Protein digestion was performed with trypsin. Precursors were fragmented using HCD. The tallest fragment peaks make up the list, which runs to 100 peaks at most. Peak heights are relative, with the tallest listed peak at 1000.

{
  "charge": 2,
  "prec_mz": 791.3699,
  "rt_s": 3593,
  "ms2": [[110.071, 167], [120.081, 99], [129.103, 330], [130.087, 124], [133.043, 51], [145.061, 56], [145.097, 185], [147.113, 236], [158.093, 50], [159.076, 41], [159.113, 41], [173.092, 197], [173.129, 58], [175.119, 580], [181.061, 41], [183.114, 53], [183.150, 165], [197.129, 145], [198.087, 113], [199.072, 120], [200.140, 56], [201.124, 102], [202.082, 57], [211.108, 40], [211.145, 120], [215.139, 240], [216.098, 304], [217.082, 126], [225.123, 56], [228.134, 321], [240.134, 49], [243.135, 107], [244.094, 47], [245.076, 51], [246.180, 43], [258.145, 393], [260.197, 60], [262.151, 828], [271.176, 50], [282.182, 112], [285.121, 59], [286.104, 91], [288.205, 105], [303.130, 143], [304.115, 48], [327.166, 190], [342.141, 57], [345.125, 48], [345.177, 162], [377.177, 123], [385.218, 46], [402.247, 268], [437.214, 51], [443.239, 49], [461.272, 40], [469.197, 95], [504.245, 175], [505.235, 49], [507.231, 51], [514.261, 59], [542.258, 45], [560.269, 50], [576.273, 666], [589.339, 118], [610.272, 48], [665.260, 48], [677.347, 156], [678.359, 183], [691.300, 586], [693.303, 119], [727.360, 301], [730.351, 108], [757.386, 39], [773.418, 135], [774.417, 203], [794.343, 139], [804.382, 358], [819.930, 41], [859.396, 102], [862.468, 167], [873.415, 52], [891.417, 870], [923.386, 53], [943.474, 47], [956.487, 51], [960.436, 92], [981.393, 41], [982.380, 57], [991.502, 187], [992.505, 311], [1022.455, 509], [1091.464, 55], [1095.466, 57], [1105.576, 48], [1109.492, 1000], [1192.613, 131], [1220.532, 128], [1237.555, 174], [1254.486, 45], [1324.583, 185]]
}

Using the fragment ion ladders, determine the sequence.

Precursor m/z 791.3699, charge 2+, neutral mass 1580.725 Da.

Beginning at water plus a proton (19.018), read the y ions from the C-terminus:
y1 175.119: +156.101 = R
y2 262.151: +87.032 = S
y3 377.177: +115.026 = D
y4 505.235: +128.058 = Q
y5 576.273: +71.038 = A
y7 804.382: +228.109 = possibly D + L/I, or E + V, or M + P (order not shown)
y9 1022.455: +218.073 = possibly A + M(+15.99), or M + S (order not shown)
y10 1109.492: +87.037 = S
y11 1237.555: +128.063 = Q
y12 1324.583: +87.028 = S
From the final y ion to the whole peptide (MH+): 257.15 = possibly E + K, or R + T (order not shown)

b ions: N-terminus first, starting mass one proton (1.007):
b2 145.061: +144.054 = possibly G + S (order not shown)
b3 258.145: +113.084 = L/I
b4 345.177: +87.032 = S
b6 560.269: +215.092 = possibly N + T, or Q + S (order not shown)
b7 691.300: +131.031 = M
b9 891.417: +200.117 = possibly L/I + S, or T + V (order not shown)

Across the two ladders, b 691.300 to the complement of y 804.382: 87.06 = S
Across the two ladders, b 891.417 to the complement of y 804.382: 113.06 = L/I
Across the two ladders, b 891.417 to the complement of y 576.273: 115.05 = D

Putting the steps together: [144.054]LSQSMSLDAQDSR. This is not a full sequence. Any L could be I.

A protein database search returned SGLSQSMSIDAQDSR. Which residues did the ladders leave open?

- SG: calculated 144.053, observed 144.054
Its calculated mass is 1580.710 Da, and the precursor gives 1580.725.

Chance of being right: 90%
Peak annotations: b2 = 145.06, y1-NH3 = 158.09, int. LS-CO = 173.13, y1 = 175.12, int. LS-H2O = 183.11, int. SQ-H2O = 198.09, int. LS = 201.12, int. SQ = 216.10, b3-H2O = 240.13, int. QD = 244.09, b3 = 258.15, y2 = 262.15, int. SQS-H2O = 285.12, int. SQS = 303.13, b4-H2O = 327.17, b4 = 345.18, y3 = 377.18, y4 = 505.24, b6-H2O = 542.26, b6 = 560.27, y5 = 576.27, y11-H2O 2+ = 610.27, b7 = 691.30, y7 = 804.38, b9-H2O = 873.42, b9 = 891.42, y9 = 1022.46, y10 = 1109.49, y11-NH3 = 1220.53, y11 = 1237.56, y12 = 1324.58